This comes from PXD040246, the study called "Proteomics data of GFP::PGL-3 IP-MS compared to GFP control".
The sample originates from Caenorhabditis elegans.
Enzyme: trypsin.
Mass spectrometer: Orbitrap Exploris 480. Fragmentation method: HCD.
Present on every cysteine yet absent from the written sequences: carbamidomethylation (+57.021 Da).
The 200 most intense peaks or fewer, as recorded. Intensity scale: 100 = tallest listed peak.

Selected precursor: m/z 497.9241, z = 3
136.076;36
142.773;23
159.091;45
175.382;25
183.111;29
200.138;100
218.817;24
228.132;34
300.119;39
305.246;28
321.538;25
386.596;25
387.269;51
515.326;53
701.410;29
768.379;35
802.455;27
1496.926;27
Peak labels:
387.269 → y3
515.326 → y4
701.410 → y5
802.455 → y6
228.132 → b2
200.138 → a2
300.119 → internal PSD
136.076 → imm. Y
159.091 → imm. W
ID: NLPSDYTWQIVR
ID confidence: high
Calculated mass: 1490.7518 Da | Share of listed intensity explained: 63% | Cleavages seen: 5 of 11 | Organism: Caenorhabditis elegans | Measured neutral mass: 1490.750 Da | Stretches of unproven order: N1-L2, P3-Y6, I10-R12